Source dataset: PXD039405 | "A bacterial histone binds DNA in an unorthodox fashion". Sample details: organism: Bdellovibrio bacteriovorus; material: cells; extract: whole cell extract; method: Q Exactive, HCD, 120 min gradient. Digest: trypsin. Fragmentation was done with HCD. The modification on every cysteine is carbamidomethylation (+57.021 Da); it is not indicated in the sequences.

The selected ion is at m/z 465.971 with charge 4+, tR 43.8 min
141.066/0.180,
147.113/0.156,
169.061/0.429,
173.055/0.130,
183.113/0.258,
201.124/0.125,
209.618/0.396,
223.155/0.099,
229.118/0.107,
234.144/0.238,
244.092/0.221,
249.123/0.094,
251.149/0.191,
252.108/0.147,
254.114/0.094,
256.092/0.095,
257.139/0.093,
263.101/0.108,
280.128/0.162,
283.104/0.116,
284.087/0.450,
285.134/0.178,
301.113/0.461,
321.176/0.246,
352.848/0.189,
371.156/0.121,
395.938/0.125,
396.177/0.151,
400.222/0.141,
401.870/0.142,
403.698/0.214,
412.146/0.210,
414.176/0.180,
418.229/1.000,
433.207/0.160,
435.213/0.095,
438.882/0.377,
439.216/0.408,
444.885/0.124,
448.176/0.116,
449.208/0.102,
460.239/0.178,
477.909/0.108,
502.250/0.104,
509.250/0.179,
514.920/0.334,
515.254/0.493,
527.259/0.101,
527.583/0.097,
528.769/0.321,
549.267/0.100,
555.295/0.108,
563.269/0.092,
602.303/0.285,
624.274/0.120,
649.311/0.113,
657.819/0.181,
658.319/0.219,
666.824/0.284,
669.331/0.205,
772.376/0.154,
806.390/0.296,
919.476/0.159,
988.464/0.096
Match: EGDQVEFHLHNHPSSK [99%]
Mods: none; Share of listed intensity explained: 64%; Bonds covered: 11 of 15; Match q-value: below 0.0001; Protein: Copper-containing nitrite reductase (B9G79_06270, A0A1Z3N6X4); Position in protein: 91-106; Taxon: Bdellovibrio bacteriovorus; Observed mass: 1859.855 Da; Residues the ladder does not order: E1-Q4, N11-H12
Peak identities: 147.113 is y1; 169.061 is b2-18; 173.055 is internal GD; 201.124 is internal VE-28; 209.618 is y4^2; 223.155 is internal HL-28; 229.118 is internal VE; 234.144 is y2; 244.092 is internal DQ; 251.149 is internal HL; 252.108 is internal HN; 257.139 is internal FH-28; 284.087 is b3-18; 285.134 is internal FH; 301.113 is internal GDQ; 321.176 is y3; 352.848 is y9^3; 400.222 is y4-18; 401.870 is y10^3; 403.698 is y7^2; 412.146 is b4-18; 414.176 is internal EFH; 418.229 is y4; 444.885 is y11^3; 460.239 is y8^2; 477.909 is y12^3; 502.250 is internal HLHN; 527.259 is internal EFHL; 528.769 is y9^2; 602.303 is y10^2; 657.819 is y11-18^2; 658.319 is y11-18^2 13C; 666.824 is y11^2; 669.331 is y6; 806.390 is y7; 919.476 is y8